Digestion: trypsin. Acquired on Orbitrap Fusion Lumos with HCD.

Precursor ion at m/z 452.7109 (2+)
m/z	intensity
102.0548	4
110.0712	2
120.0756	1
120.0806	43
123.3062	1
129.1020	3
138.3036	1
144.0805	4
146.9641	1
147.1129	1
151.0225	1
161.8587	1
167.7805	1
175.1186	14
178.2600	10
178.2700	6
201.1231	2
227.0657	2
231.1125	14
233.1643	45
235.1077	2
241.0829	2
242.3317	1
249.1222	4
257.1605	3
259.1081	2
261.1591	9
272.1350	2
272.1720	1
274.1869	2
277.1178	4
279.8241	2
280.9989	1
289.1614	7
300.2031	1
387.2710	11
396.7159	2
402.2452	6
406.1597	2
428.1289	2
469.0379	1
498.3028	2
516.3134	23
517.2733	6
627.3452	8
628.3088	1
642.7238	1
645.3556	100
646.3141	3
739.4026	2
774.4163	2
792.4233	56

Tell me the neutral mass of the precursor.
903.407 Da = 2 × (m/z − 1.00728).

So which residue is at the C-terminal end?
Arginine, R.

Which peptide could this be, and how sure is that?
  [Gln->pyro-Glu]-QFEDLNR	firm

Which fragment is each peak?
102.05 (imm(E)), 120.08 (imm(F)), 175.12 (y1), 231.11 (a2), 259.11 (b2), 272.14 (y2-NH3), 289.16 (y2), 402.25 (y3), 517.27 (y4), 628.31 (y5-H2O), 646.31 (y5)
Probably mixed in: LFEELVR (2+), giving 261.16 (b2), 274.19 (y2), 387.27 (y3), 516.31 (y4), 645.36 (y5), 792.42 (y6)